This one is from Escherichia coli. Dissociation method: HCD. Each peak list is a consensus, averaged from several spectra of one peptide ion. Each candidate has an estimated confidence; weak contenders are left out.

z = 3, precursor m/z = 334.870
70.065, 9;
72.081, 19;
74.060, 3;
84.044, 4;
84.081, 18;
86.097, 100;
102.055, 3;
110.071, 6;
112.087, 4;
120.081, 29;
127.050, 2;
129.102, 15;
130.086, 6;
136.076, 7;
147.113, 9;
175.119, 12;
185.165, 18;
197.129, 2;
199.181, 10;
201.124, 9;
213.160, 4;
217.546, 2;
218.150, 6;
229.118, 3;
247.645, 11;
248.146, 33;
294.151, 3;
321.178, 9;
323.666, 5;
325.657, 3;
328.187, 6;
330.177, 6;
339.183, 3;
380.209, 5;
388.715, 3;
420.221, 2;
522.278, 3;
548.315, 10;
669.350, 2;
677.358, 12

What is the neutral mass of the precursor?
1001.588 Da, where the mass equals 3 times (m/z − 1.00728).

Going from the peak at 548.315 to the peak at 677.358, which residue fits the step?
The separation is 129.043, consistent with glutamate (E) at residue mass 129.043.

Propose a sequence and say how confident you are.
#1 ILVEGTSRK (confidence 99%)

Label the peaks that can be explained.
Imm-V 72.081
y(1)^2+ 74.060
Imm-E-18 84.044
Imm-K-17 84.081
Imm-L/I 86.097
Imm-E 102.055
Imm-R-17 112.087
y(1)-18 129.102
y(1)-17 130.086
y(1) 147.113
int. LV-28 185.165
a(2) 199.181
int. VE-28 201.124
int. LV 213.160
int. VE 229.118
y(6)-18^2+ 330.177
y(6)^2+ 339.183
y(7)^2+ 388.715
y(5) 548.315
y(6) 677.358

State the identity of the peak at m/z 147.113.
The peak at m/z 147.113 is y(1): the last residue (K), charge 1+.

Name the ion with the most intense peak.
Peak m/z 86.097 -> Imm-L/I: the immonium ion of leucine or isoleucine.

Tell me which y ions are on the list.
y1, y5, y6 and y7.